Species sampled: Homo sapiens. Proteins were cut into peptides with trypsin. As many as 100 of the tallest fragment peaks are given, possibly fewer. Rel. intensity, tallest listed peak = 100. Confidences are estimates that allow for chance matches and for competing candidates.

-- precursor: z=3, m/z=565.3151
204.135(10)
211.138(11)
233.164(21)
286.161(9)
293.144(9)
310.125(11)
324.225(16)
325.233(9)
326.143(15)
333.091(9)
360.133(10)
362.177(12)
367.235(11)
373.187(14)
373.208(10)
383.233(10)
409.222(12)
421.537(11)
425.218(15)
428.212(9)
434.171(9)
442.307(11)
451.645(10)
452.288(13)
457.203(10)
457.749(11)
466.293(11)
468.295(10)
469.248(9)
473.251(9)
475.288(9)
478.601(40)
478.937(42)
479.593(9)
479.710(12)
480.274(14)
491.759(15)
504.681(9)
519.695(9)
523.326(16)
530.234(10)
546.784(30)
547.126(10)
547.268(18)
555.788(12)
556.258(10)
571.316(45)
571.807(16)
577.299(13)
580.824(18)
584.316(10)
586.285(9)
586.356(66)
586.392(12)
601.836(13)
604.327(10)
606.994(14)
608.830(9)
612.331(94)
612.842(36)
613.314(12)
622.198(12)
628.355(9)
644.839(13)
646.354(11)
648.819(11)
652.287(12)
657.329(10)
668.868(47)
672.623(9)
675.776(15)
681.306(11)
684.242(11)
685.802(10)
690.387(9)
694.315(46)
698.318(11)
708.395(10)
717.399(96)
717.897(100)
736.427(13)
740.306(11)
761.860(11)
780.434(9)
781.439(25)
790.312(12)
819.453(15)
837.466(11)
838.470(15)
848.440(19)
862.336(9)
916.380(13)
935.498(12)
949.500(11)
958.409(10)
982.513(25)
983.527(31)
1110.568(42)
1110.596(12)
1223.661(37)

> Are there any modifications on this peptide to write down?
Yes, record carbamidomethylation on H9.

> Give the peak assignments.
ion	m/z
y2	204.135
y6	586.356
y7	780.434
y9	982.513
y9(2+)	491.759
y10	1110.568
y10(2+)	555.788
y11	1223.661
y11(2+)	612.331
y12(2+)	668.868
y13(2+)	717.399
y13(3+)	478.601
y10-18(2+)	546.784
y13-18(2+)	708.395
b11-18(2+)	644.839
a2	233.164
int(PLI)	324.225
int(PLIQ)	452.288
int(PLIQA)	523.326
y13(3+) iso1	478.937
y13(2+) iso1	717.897

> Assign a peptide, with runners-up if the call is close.
LFPLIQAMH[Carbamidomethyl]PTLAGK (85%) or anything else (15%)